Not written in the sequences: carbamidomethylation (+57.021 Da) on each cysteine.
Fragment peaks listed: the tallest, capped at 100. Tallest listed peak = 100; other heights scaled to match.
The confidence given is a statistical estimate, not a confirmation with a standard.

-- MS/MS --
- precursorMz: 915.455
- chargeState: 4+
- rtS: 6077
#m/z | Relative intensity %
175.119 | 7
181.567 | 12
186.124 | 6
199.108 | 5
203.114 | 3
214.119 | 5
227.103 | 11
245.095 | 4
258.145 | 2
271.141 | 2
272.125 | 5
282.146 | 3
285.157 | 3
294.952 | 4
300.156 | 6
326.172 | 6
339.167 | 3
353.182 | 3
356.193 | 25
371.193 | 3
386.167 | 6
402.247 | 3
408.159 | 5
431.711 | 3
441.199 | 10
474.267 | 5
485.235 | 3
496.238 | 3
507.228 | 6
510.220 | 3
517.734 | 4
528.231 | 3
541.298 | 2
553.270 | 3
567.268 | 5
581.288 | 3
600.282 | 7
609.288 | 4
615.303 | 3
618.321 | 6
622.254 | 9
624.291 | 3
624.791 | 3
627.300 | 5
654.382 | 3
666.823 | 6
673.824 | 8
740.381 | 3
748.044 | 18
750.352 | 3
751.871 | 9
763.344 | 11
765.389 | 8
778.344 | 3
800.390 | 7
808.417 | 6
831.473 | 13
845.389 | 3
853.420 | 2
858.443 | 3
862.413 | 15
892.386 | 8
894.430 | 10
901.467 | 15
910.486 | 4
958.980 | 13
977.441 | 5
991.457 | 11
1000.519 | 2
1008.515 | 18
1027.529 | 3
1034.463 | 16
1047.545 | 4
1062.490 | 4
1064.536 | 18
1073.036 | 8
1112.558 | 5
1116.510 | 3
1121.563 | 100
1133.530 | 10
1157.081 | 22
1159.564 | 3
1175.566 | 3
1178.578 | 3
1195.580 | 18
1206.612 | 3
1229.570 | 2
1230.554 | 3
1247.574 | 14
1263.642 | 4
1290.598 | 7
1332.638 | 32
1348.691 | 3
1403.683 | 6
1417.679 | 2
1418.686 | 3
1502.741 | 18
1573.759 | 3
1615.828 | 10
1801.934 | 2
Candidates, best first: {"ANK(+42.01)PM(+15.99)YVDGVNVAPEVDSVLK(+42.01)HMK(+42.01)EFSEQVR": "20%", "(+42.01)-ANKPM(+15.99)YVDGVNVAPEVDSVLK(+42.01)HMK(+42.01)EFSEQVR": "20%", "other": "60%"}
The site of the modification is ambiguous.
Measured neutral mass: 3657.791 Da
Peak assignments (top candidate):
- y1, 175.119
- int(VN-CO), 186.124
- int(PE-CO), 199.108
- int(VN), 214.119
- int(PE), 227.103
- int(PM(+15.99)), 245.095
- int(GVN), 271.141
- int(VDG), 272.125
- int(K(+42.01)E-H2O), 282.146
- int(NK(+42.01)), 285.157
- int(K(+42.01)E), 300.156
- int(PEV), 326.172
- b3-NH3, 339.167
- b3, 356.193
- int(VDGV), 371.193
- int(DGVN), 386.167
- y3, 402.247
- int(PM(+15.99)Y), 408.159
- b7^2, 431.711
- int(PEVD), 441.199
- int(PM(+15.99)YV), 507.228
- b9^2, 517.734
- int(PEVDS), 528.231
- b10^2, 567.268
- b5, 600.282
- y5, 618.321
- int(PM(+15.99)YVD), 622.254
- b11^2, 624.291
- b11^2 M+1, 624.791
- int(PEVDSV), 627.300
- y10^2, 666.823
- b12^2, 673.824
- y18^3, 748.044
- y11^2, 751.871
- b6, 763.344
- y6, 765.389
- y12^2, 808.417
- b7-NH3, 845.389
- b7, 862.413
- y7, 894.430
- y14^2, 901.467
- y15^2, 958.980
- b8, 977.441
- y16^2, 1008.515
- b9, 1034.463
- y8, 1064.536
- y17^2, 1073.036
- y18-H2O^2, 1112.558
- b10-NH3, 1116.510
- y18^2, 1121.563
- b10, 1133.530
- y19^2, 1157.081
- y9, 1195.580
- y20^2, 1206.612
- b11-H2O, 1229.570
- b11-NH3, 1230.554
- b11, 1247.574
- y21^2, 1263.642
- y10, 1332.638
- b13, 1417.679
- b13 M+1, 1418.686
- y11, 1502.741
- y12, 1615.828
- y14, 1801.934

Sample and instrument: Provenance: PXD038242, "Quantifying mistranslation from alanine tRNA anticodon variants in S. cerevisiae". The analysed material came from Saccharomyces cerevisiae. Experimental condition: material: cells; medium: medium lacking leucine and uracil. The sample was digested using trypsin. Instrument used: Orbitrap Eclipse. Fragmentation used: HCD.